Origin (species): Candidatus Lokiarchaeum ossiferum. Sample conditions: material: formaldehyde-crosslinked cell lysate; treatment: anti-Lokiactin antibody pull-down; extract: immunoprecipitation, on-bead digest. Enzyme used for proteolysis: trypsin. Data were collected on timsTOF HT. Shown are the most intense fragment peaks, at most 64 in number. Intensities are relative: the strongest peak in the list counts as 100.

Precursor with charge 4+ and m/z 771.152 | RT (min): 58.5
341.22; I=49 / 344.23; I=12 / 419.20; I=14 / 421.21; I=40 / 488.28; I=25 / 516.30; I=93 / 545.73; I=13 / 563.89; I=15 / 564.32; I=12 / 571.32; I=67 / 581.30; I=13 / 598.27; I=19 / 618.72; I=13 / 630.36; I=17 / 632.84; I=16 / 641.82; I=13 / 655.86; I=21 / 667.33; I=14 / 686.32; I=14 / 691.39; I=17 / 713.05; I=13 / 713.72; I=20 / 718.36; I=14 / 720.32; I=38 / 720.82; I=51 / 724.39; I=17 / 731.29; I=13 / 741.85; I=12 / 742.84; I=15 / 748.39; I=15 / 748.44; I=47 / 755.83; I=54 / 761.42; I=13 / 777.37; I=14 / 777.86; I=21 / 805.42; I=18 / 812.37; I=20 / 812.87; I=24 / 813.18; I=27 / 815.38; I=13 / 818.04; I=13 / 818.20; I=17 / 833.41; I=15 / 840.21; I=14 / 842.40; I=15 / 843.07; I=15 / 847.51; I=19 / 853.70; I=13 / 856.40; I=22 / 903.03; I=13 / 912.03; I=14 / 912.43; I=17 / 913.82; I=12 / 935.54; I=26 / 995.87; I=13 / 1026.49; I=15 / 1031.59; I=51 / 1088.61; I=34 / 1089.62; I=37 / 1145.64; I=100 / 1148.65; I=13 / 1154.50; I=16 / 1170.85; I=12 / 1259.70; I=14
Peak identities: {"341.22": "y3", "421.21": "internal-PPPE", "488.28": "y4", "516.30": "y9²⁺", "564.32": "y11-H2O²⁺", "742.84": "b14²⁺", "748.44": "y6", "847.51": "y7", "912.43": "b17²⁺", "1031.59": "y9", "1088.61": "y10", "1089.62": "y10 isotope", "1145.64": "y11"}
Suggested sequence: TVAPSTC(cam)SKPTC(cam)PPPELLGGPSVFIFPPK
Match confidence: strong
Modified residues: carbamidomethylation on C7 and carbamidomethylation on C12; Chemical formula: C141H221N33O40S2; Monoisotopic mass: 3080.5715 Da; Share of listed intensity explained: 36%; Backbone bonds with an ion: 9 of 28; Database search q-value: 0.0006; Residues whose order the peaks leave open: T1-P14, P15-L17, P21-S22, F24-I25, P27-K29